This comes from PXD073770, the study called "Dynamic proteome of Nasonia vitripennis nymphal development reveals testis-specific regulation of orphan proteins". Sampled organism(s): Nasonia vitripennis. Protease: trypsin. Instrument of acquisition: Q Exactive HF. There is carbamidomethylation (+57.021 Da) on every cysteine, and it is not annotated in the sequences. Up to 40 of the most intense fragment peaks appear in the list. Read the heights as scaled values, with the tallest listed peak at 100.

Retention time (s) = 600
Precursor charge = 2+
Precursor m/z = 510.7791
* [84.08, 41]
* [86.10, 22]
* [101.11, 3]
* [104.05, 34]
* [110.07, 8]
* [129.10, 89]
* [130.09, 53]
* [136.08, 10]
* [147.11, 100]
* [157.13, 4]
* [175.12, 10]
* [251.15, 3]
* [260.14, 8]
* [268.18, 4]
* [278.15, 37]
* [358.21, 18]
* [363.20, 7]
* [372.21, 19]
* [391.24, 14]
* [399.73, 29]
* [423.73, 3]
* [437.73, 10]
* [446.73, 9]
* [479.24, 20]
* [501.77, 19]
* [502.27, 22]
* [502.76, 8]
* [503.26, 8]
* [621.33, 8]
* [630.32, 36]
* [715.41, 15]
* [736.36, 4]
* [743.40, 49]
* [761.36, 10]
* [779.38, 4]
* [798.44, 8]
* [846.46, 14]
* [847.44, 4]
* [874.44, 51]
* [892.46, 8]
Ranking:
* KRDTELMK - 0.99
Modifications: none
Molecular formula: C42H77N13O14S
Calculated mass: 1019.5434 Da
Precursor error: +0.3 ppm
Matched intensity: 82%
Backbone bonds with an ion: 6 of 7
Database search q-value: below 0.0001
Protein: Paramyosin (100114679, A0A7M7H8N9)
Location: 94-101
Taxon: Nasonia vitripennis
Precursor neutral mass: 1019.544 Da
Matched peaks:
84.08: immonium K-NH3
86.10: immonium L/I
101.11: a1
104.05: immonium M
129.10: y1-H2O
130.09: y1-NH3
147.11: y1
260.14: y2-H2O
268.18: b2-NH3
278.15: y2
363.20: b6-H2O++
372.21: b6++
391.24: y3
437.73: b7++
446.73: y7++
501.77: precursor-H2O++
502.27: precursor-NH3++
621.33: y5
630.32: b5
715.41: a6
736.36: y6
743.40: b6
846.46: a7
874.44: b7
892.46: y7